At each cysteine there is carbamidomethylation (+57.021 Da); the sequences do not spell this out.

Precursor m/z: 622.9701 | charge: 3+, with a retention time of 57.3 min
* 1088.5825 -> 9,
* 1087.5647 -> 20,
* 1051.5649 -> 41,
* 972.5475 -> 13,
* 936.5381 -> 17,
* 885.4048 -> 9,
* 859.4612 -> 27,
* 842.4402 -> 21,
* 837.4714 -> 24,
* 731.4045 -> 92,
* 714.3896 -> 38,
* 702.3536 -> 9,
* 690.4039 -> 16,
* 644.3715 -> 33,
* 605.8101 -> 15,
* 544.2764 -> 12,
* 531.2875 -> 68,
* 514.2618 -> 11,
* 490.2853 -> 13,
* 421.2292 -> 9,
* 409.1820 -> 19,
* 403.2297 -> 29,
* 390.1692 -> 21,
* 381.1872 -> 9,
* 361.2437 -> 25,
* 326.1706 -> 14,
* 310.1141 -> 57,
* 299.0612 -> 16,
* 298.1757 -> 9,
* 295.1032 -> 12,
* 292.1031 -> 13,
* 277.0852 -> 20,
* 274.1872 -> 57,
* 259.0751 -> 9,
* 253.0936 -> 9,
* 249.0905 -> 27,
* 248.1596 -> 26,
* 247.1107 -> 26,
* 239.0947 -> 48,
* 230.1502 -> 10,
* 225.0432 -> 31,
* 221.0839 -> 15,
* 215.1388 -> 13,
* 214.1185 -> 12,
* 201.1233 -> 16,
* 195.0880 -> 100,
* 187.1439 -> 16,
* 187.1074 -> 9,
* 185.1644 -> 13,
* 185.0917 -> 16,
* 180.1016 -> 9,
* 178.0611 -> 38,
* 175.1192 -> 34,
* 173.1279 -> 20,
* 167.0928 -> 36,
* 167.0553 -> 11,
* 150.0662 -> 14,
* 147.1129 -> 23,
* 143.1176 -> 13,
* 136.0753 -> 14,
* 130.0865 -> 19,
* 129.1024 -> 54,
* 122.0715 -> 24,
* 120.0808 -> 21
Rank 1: M(+15.99)EIM(+15.99)DKDLQSIQEVR, high, 99%
Chemical formula: C76H131N21O29S2 | Calculated monoisotopic mass: 1865.8863 Da | Precursor mass error: +1.2 ppm | Cleavages seen: 11 of 14 | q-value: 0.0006 | Observed mass: 1865.888 Da | Residues the ladder does not order: M1-E2, M4-K6
Peak assignments:
175.1192: y1+
249.0905: a2+
259.0751: b2-H2O+
274.1872: y2+
277.0852: b2+
326.1706: b3-CH4SO+
390.1692: b3+
403.2297: y3+
421.2292: y7-H2O++
514.2618: y4-NH3+
531.2875: y4+
644.3715: y5+
731.4045: y6+
842.4402: y7-NH3+
859.4612: y7+
972.5475: y8+
1087.5647: y9+

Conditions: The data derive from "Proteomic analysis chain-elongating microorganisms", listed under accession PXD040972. enzyme=trypsin. Spectra were acquired by HCD fragmentation; the instrument was Q Exactive.